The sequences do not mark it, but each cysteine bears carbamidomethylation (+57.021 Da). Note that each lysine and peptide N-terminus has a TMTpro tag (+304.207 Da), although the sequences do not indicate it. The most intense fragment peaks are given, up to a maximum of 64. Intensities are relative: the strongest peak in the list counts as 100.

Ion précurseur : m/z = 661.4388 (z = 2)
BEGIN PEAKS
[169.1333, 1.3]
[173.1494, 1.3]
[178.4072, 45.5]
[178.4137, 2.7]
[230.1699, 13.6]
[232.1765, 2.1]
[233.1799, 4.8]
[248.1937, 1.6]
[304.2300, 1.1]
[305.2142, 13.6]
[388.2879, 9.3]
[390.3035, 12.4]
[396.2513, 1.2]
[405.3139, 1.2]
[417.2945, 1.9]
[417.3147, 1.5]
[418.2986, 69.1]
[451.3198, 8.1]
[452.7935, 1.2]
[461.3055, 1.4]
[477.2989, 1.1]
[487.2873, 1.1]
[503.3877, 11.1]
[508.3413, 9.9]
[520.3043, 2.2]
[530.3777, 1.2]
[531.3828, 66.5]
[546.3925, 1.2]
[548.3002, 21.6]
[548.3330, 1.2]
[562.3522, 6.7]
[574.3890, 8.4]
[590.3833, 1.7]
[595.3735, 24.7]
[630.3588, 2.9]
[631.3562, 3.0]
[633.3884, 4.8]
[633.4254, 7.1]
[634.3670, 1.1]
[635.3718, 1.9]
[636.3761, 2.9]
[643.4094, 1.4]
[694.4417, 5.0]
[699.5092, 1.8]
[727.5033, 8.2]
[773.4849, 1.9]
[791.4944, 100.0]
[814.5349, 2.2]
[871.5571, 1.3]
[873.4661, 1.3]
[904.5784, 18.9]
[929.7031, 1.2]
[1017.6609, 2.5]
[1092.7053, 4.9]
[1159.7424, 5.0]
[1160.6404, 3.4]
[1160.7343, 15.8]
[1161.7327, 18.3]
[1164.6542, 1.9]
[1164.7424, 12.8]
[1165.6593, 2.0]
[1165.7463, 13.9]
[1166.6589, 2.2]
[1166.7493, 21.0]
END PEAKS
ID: LIPVSGK
How sure: very high, 99%
Modified residues: only the fixed ones; Elemental formula: C49[13C]14H110N10[15N]4O15; Calculated mass: 1320.8626 Da; Bonds covered: 6 of 6; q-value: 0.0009; Protein match: Leucine zipper putative tumor suppressor 2 (LZTS2, Q9BRK4); Protein positions: 127-133; Species: Homo sapiens; Residues whose order the peaks leave open: none
Ions assigned:
BEGIN PEAKS
[169.1333, 1.3] "?"
[173.1494, 1.3] "?"
[178.4072, 45.5] "?"
[178.4137, 2.7] "?"
[230.1699, 13.6] "?"
[232.1765, 2.1] "?"
[233.1799, 4.8] "?"
[248.1937, 1.6] "?"
[304.2300, 1.1] "?"
[305.2142, 13.6] "tag ion"
[388.2879, 9.3] "?"
[390.3035, 12.4] "a1+"
[396.2513, 1.2] "y5++"
[405.3139, 1.2] "?"
[417.2945, 1.9] "?"
[417.3147, 1.5] "?"
[418.2986, 69.1] "b1+"
[451.3198, 8.1] "y1+"
[452.7935, 1.2] "y6++"
[461.3055, 1.4] "?"
[477.2989, 1.1] "?"
[487.2873, 1.1] "?"
[503.3877, 11.1] "a2+"
[508.3413, 9.9] "y2+"
[520.3043, 2.2] "?"
[530.3777, 1.2] "?"
[531.3828, 66.5] "b2+"
[546.3925, 1.2] "?"
[548.3002, 21.6] "?"
[548.3330, 1.2] "?"
[562.3522, 6.7] "?"
[574.3890, 8.4] "?"
[590.3833, 1.7] "?"
[595.3735, 24.7] "y3+"
[630.3588, 2.9] "?"
[631.3562, 3.0] "?"
[633.3884, 4.8] "?"
[633.4254, 7.1] "?"
[634.3670, 1.1] "?"
[635.3718, 1.9] "?"
[636.3761, 2.9] "?"
[643.4094, 1.4] "?"
[694.4417, 5.0] "y4+"
[699.5092, 1.8] "a4+"
[727.5033, 8.2] "b4+"
[773.4849, 1.9] "y5-H2O+"
[791.4944, 100.0] "y5+"
[814.5349, 2.2] "b5+"
[871.5571, 1.3] "b6+"
[873.4661, 1.3] "?"
[904.5784, 18.9] "y6+"
[929.7031, 1.2] "?"
[1017.6609, 2.5] "?"
[1092.7053, 4.9] "?"
[1159.7424, 5.0] "?"
[1160.6404, 3.4] "?"
[1160.7343, 15.8] "?"
[1161.7327, 18.3] "?"
[1164.6542, 1.9] "?"
[1164.7424, 12.8] "?"
[1165.6593, 2.0] "?"
[1165.7463, 13.9] "?"
[1166.6589, 2.2] "?"
[1166.7493, 21.0] "?"
END PEAKS

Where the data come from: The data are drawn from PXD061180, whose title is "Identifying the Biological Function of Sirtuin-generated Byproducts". Taxonomy: Homo sapiens. Experimental condition: strain: HCT116; material: cell lysate; extract: soluble fraction after 48-58 °C heat gradient; multiplexed treatments: water control, O-acetyl-ADP-ribose, ADP-ribose, nicotinamide, NAD, AMP (1 mM each). Proteolysis was carried out with trypsin. Acquisition details: instrument Orbitrap Fusion Lumos, fragmentation HCD.